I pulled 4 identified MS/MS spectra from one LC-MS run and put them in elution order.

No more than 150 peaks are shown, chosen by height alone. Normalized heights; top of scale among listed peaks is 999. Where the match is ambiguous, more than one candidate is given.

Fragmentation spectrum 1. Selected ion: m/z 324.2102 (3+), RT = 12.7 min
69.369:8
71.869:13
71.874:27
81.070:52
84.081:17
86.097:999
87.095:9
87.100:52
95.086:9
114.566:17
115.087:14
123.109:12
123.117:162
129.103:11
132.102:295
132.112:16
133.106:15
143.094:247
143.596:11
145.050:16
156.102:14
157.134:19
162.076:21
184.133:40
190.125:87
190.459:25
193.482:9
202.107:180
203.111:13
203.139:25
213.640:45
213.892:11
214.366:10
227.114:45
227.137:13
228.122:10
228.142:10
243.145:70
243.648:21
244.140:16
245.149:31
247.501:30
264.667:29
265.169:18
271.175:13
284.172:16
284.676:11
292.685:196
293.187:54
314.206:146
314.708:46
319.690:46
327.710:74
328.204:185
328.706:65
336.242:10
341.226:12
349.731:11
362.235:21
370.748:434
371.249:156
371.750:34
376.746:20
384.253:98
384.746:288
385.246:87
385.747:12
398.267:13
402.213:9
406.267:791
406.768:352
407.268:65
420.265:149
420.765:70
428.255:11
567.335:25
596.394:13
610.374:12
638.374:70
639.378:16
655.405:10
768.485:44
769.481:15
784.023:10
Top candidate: SRIARALAL
Match confidence: near certain, 99%
Modifications: none; Precursor mass error: +0.4 ppm; Protein's organism: Homo sapiens
Matched peaks: 86.097 = Imm-L/I | 87.100 = Imm-L/I isotope | 132.102 = y1 | 133.106 = y1 isotope | 203.139 = y2 | 227.114 = b2-NH3 | 244.140 = b2 | 284.172 = b5-NH3++ | 284.676 = b5-NH3++ isotope | 292.685 = b5++ | 293.187 = b5++ isotope | 319.690 = b6-NH3++ | 328.204 = b6++ | 328.706 = b6++ isotope | 384.746 = b7++ | 385.246 = b7++ isotope | 385.747 = b7++ 2nd isotope | 420.265 = b8++ | 420.765 = b8++ isotope | 567.335 = b5-NH3 | 638.374 = b6-NH3 | 639.378 = b6-NH3 isotope | 655.405 = b6 | 768.485 = b7

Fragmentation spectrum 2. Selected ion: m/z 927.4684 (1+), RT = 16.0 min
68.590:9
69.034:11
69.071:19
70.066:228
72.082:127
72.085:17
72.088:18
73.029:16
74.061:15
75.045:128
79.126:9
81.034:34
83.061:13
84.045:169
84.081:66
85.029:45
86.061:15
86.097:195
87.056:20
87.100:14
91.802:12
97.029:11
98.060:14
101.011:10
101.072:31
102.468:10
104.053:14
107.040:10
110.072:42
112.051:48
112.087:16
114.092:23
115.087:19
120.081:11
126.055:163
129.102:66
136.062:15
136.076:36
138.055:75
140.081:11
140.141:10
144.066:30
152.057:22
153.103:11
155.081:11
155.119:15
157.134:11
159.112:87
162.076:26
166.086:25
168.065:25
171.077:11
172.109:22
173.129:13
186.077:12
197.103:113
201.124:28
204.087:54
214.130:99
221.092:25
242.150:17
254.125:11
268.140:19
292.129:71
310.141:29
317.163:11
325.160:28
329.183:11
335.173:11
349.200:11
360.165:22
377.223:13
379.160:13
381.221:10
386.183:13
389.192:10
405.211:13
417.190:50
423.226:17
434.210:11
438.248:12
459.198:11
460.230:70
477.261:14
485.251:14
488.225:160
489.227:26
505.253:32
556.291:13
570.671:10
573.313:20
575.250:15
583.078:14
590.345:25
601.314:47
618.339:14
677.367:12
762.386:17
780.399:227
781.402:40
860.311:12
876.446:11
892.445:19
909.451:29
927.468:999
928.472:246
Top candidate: GRYGAISGF
Match confidence: near certain, 98%
Modifications: none; Precursor mass error: +0.1 ppm; Protein's organism: Homo sapiens
Matched peaks: 86.097 = Imm-L/I | 87.100 = Imm-L/I isotope | 112.087 = Imm-R-NH3 | 120.081 = Imm-F | 136.076 = Imm-Y | 166.086 = y1 | 214.130 = b2 | 242.150 = internal GAI | 292.129 = y3-H2O | 310.141 = y3 | 329.183 = internal GAIS | 349.200 = a3 | 405.211 = y4-H2O | 417.190 = b4-NH3 | 423.226 = y4 | 434.210 = b4 | 477.261 = a5 | 488.225 = b5-NH3 | 489.227 = b5-NH3 isotope | 505.253 = b5 | 590.345 = a6 | 601.314 = b6-NH3 | 618.339 = b6 | 762.386 = b8 | 909.451 = p-H2O | 927.468 = p | 928.472 = p isotope

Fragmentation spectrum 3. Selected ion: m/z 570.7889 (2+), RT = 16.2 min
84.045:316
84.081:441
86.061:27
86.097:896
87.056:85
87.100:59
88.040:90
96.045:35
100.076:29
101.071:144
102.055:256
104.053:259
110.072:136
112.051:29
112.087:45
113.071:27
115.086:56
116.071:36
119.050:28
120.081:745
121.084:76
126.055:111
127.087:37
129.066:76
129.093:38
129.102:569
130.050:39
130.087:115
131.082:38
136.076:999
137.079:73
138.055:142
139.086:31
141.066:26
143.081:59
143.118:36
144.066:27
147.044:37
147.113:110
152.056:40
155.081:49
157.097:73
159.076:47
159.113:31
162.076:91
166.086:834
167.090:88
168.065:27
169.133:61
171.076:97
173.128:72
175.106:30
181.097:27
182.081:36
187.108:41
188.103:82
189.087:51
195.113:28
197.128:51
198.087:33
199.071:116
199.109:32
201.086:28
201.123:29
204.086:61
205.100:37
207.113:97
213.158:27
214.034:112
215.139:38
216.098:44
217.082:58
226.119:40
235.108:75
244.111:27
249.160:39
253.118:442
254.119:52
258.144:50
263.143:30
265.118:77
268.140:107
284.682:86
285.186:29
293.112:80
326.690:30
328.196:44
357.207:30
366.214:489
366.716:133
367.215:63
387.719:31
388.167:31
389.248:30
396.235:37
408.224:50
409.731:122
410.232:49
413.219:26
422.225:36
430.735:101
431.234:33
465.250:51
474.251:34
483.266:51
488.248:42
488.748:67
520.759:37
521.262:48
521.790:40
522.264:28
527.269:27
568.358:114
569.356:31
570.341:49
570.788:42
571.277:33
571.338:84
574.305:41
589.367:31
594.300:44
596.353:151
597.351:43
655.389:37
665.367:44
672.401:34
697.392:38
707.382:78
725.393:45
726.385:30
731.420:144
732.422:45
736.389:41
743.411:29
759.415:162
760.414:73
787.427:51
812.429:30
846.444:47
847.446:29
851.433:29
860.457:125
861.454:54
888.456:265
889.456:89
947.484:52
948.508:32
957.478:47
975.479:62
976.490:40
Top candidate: [Gln->pyro-Glu]-QRKSLYESF
Match confidence: near certain, 99%
Modifications: cyclisation to pyroglutamate on the N-terminus; Precursor mass error: +1.9 ppm; Protein's organism: Homo sapiens
Matched peaks: 84.045 = a1 | 84.081 = Imm-K-NH3 | 86.097 = Imm-L/I | 87.100 = Imm-L/I isotope | 101.071 = Imm-Q | 102.055 = Imm-E | 112.087 = Imm-R-NH3 | 120.081 = Imm-F | 121.084 = Imm-F isotope | 136.076 = Imm-Y | 137.079 = Imm-Y isotope | 166.086 = y1 | 167.090 = y1 isotope | 173.128 = internal SL-CO | 189.087 = internal ES-CO | 199.071 = internal ES-H2O | 201.123 = internal SL | 217.082 = internal ES | 235.108 = y2-H2O | 253.118 = y2 | 254.119 = y2 isotope | 265.118 = internal YE-CO | 268.140 = b2 | 293.112 = internal YE | 396.235 = b3 | 483.266 = b4 | 488.248 = b8++ | 568.358 = a5 | 569.356 = a5 isotope | 570.788 = p++ | 596.353 = b5 | 597.351 = b5 isotope | 731.420 = a6 | 732.422 = a6 isotope | 759.415 = b6 | 760.414 = b6 isotope | 860.457 = a7 | 861.454 = a7 isotope | 888.456 = b7 | 889.456 = b7 isotope | 957.478 = b8-H2O

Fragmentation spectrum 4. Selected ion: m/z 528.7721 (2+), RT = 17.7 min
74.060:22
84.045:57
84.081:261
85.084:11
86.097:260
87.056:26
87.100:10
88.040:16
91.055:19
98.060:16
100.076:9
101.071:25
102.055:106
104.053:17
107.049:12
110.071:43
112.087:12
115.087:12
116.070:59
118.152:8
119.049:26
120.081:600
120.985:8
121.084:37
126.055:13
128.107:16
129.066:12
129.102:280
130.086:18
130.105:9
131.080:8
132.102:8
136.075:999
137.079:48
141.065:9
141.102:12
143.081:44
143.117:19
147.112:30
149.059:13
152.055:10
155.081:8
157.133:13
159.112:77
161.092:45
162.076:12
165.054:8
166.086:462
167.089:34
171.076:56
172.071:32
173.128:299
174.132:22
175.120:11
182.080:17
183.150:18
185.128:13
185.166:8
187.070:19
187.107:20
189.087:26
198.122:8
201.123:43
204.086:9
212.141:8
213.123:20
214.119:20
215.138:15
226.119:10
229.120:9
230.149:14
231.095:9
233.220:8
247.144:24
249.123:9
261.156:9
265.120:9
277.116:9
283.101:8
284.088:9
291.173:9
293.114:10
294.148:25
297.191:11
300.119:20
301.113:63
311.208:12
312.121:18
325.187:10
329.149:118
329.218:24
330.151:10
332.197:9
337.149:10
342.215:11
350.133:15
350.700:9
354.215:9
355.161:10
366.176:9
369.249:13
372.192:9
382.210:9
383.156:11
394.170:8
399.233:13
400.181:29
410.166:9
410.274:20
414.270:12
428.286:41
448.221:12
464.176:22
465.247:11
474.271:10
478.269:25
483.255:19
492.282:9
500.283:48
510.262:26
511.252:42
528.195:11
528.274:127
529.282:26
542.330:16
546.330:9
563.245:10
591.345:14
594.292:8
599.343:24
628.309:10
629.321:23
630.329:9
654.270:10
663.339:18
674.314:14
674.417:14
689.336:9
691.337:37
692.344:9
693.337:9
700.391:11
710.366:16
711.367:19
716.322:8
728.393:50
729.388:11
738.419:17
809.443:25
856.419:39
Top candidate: SIKVNGEYF
Match confidence: near certain, 99%
Modifications: none; Precursor mass error: +0.8 ppm; Protein's organism: Homo sapiens
Matched peaks: 84.045 = Imm-E-H2O | 84.081 = Imm-K-NH3 | 85.084 = Imm-K-NH3 isotope | 86.097 = Imm-L/I | 87.056 = Imm-N | 87.100 = Imm-L/I isotope | 102.055 = Imm-E | 120.081 = Imm-F | 121.084 = Imm-F isotope | 136.075 = Imm-Y | 137.079 = Imm-Y isotope | 166.086 = y1 | 167.089 = y1 isotope | 172.071 = internal NG | 173.128 = a2 | 174.132 = a2 isotope | 187.070 = internal GE | 201.123 = b2 | 214.119 = internal VN | 265.120 = internal EY-CO | 283.101 = internal NGE-H2O | 291.173 = b6-H2O++ | 293.114 = internal EY | 301.113 = internal NGE | 311.208 = b3-H2O | 329.149 = y2 | 329.218 = b3 | 330.151 = y2 isotope | 342.215 = internal KVN | 350.133 = internal GEY | 399.233 = internal KVNG | 400.181 = internal VNGE | 410.274 = b4-H2O | 428.286 = b4 | 464.176 = internal NGEY | 542.330 = b5 | 711.367 = b7-NH3 | 728.393 = b7 | 856.419 = y7

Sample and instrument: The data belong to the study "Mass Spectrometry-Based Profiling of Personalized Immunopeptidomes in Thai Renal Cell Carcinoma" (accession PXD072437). The sample was taken from Homo sapiens. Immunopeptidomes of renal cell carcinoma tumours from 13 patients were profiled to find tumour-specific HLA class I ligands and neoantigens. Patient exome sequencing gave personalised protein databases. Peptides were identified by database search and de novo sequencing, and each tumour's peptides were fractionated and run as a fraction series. Tissue pulverised and lysed; HLA class I complexes immunopurified with W6/32 antibody on Protein G; peptides eluted in 10% acetic acid; offline RP-HPLC into 11 pooled fractions; nano LC-MS/MS on Q Exactive, label-free. Enzyme field: none; sample not digested. The instrument used was Q Exactive HF.